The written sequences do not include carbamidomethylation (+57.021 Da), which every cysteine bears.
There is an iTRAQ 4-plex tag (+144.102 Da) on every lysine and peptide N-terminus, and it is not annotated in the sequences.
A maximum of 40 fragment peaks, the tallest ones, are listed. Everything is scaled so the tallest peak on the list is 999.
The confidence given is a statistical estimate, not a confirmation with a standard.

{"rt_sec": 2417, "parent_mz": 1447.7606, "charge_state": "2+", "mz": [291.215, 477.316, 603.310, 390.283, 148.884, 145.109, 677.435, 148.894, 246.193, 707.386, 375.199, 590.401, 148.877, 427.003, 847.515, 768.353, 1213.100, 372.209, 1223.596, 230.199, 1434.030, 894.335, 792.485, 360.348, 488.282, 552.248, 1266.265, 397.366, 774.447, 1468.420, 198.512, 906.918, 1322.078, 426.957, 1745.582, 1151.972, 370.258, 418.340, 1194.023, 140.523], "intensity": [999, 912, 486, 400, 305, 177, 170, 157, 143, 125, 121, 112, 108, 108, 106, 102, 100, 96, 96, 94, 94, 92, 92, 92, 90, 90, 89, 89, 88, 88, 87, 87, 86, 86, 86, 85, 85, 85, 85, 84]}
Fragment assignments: 291.215 [y1 +K]; 390.283 [y2 +V]; 477.316 [y3 +S]; 590.401 [y4 +I]; 677.435 [y5 +S]; 375.199 [b2 +TE]; 488.282 [b3 +I]; 603.310 [b4 +D]; 774.447 [y6-NH3]; 370.258 [int KP]; 145.109 [tag ion]
Sequence: TEIDKPSQMQVTDVQDNSISVK
Match confidence: good
Also possible: none
Calculated mass: 2893.5068 Da | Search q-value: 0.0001 | Taxon: Homo sapiens | Observed mass: 2893.507 Da

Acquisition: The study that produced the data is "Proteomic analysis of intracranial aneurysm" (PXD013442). This sample is of Homo sapiens origin. Recorded for this sample: material: brain vessel tissue; groups in itraq mix: control and three intracranial aneurysm subgroups (pooled). Peptides were produced with trypsin as the protease. The instrument was LTQ Orbitrap, and the fragmentation method was HCD.